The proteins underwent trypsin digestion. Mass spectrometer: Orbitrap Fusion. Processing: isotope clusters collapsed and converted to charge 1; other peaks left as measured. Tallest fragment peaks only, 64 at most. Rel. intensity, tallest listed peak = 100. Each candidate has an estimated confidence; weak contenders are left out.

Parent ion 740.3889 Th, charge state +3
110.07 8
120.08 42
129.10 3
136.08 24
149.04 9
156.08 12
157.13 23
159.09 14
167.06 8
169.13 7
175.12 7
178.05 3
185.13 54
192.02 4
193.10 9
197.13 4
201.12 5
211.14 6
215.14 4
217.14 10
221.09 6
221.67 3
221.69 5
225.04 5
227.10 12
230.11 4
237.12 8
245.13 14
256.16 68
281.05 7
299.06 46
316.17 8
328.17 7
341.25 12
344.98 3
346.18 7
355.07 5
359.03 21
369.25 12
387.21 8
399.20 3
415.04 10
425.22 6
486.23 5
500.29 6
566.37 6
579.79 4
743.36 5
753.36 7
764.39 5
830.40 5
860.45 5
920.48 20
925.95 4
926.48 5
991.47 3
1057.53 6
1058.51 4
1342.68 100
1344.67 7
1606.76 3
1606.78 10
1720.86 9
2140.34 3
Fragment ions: y1 +R (175.12), y6 (764.39), y8 +GV (920.48), y9 +H (1057.53), y10^2 +T (579.79), y12 +PS (1342.68), y13^2 +Y (753.36), y14 +T (1606.78), y15^2 +I (860.45), y16^2 +M (925.95), b2 +LA (185.13), b3 +A (256.16), b4 +L (369.25), b5 +M (500.29), a2 (157.13), a4 (341.25), int(IT-18) (197.13), int(IT) (215.14), int(LM-28) (217.14), int(LM) (245.13), int(ALM) (316.17), int(MIT-18) (328.17), int(MIT) (346.18), int(AALM) (387.21), H immonium (110.07), F immonium (120.08), Y immonium (136.08)
Best match: LAALMITYPSTHGVFEEAIR
Probability correct: 99%
Modified residues: none
Formula: C101H159N25O29S
Intensity explained: 63%
Cleavages seen: 12 of 19
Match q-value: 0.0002
Measured neutral mass: 2218.145 Da
Residues whose order the peaks leave open: L1-A2, P9-S10, G13-V14, F15-I19